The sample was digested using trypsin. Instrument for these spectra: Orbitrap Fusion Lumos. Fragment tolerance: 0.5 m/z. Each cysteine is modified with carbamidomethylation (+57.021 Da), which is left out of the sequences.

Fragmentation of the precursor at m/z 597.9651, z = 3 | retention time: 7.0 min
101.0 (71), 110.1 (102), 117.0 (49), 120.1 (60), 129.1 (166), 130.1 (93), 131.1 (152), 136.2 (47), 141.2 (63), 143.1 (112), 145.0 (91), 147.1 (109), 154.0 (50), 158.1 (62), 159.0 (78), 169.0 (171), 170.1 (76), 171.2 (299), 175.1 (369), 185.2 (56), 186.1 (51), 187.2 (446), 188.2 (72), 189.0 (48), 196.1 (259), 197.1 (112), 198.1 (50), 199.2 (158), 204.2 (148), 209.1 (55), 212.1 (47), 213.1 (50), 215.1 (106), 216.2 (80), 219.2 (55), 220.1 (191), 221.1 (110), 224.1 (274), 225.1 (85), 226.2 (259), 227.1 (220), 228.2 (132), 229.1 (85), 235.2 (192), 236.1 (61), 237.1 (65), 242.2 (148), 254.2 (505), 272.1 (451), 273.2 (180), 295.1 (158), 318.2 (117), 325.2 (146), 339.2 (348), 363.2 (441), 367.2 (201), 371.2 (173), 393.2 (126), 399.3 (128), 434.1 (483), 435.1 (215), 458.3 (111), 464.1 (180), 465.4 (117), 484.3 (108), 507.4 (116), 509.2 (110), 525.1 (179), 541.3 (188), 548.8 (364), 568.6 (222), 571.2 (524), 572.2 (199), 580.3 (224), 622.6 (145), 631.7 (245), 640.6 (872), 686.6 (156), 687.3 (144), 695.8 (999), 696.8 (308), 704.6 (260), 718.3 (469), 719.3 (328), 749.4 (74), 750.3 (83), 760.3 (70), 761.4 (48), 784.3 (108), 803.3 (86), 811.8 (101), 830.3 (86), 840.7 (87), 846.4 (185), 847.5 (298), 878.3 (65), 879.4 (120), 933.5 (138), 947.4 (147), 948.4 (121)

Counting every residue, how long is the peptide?
17 residues.

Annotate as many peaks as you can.
175.1: y(1), 363.2: y(3), 434.1: y(4), 571.2: y(5), 718.3: y(6), 846.4: y(7), 947.4: y(8), 640.6: y(12)++, 704.6: y(13)++, 171.2: b(2), 272.1: b(3), 158.1: y(1)-NH3, 254.2: b(3)-H2O, 367.2: b(4)-H2O, 143.1: a(2), 110.1: immonium H, 120.1: immonium F, 572.2: y(5) M+1

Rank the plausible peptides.
#1 LGTIQSGSTTQFHAGMR, 0.99

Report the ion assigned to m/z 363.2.
Assignment for m/z 363.2: y(3), i.e. the last 3 residues (GMR), charge 1+.

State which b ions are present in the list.
b2 and b3.

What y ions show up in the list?
y1, y3, y4, y5, y6, y7, y8, y12 and y13.